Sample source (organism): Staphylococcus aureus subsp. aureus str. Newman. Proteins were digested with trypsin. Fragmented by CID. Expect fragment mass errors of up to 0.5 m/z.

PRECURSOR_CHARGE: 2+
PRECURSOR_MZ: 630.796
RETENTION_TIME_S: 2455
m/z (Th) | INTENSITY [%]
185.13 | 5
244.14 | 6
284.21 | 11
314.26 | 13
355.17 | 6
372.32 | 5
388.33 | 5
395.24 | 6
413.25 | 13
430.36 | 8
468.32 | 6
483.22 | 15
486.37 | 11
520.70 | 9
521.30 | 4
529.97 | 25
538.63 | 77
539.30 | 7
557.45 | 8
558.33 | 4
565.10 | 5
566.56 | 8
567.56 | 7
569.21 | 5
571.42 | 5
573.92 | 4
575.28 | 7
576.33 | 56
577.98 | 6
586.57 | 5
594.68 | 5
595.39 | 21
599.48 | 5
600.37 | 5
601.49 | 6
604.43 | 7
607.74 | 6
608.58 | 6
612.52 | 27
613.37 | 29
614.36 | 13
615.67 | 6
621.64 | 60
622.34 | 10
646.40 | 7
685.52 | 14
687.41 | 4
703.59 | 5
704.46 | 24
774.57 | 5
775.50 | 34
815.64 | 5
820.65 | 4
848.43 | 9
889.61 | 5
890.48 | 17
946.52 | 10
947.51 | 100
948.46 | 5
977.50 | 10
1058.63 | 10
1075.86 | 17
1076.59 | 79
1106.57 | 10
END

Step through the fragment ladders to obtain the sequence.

Given a precursor m/z of 630.796 and a charge of 2+, the neutral mass equals 1259.577 Da.

Take water plus a proton (19.018) as the start and read the y series from the C-terminus:
y2 284.21: +265.19 = tentatively H + K/Q, order unknown
y3 413.25: +129.04 = E
y4 576.33: +163.08 = Y
y5 704.46: +128.13 = K/Q
y6 775.50: +71.04 = A
y7 890.48: +114.98 = D
y8 947.51: +57.03 = G
y9 1076.59: +129.08 = E
What is left from the last y ion to MH+: 183.99 = tentatively A + L/I, or P + S, order unknown

b series, read from the N-terminus, starting from a proton (1.007):
b2 185.13: +184.12 = tentatively A + L/I, or P + S, order unknown
b3 314.26: +129.13 = E
b5 486.37: +172.11 = tentatively A + T, or D + G, order unknown
b6 557.45: +71.08 = A
b7 685.52: +128.07 = K/Q
b8 848.43: +162.91 = Y
b9 977.50: +129.07 = E
b10 1106.57: +129.07 = E
What is left from the last b ion to MH+ less water: 136.00 = a stretch of undetermined residues

Partial sequence: [184.12 Da]EGDA(K/Q)YEE[136.00 Da].

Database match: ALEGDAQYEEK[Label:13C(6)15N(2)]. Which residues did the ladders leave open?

Gap 184.12 -> AL (184.121)
Gap 136.00 -> K[Label:13C(6)15N(2)] (136.109)
Peptide mass: 1259.576 Da (calculated).

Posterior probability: 0.99
Matched peaks:
ion	m/z
y2 +EK[Label:13C(6)15N(2)]	284.21
y3 +E	413.25
y4 +Y	576.33
y5 +Q	704.46
y6 +A	775.50
y6^2+	388.33
y7 +D	890.48
y8 +G	947.51
y9 +E	1076.59
y9^2+	538.63
y10^2+ +L	595.39
b2 +AL	185.13
b3 +E	314.26
b5 +GD	486.37
b6 +A	557.45
b7 +Q	685.52
b8 +Y	848.43
b9 +E	977.50
b10 +E	1106.57
y3-18	395.24
y5-17	687.41
y9-18	1058.63
y9-18^2+	529.97
b5-18	468.32
b6-18	539.30
p-18^2+	621.64
y8 M+1	948.46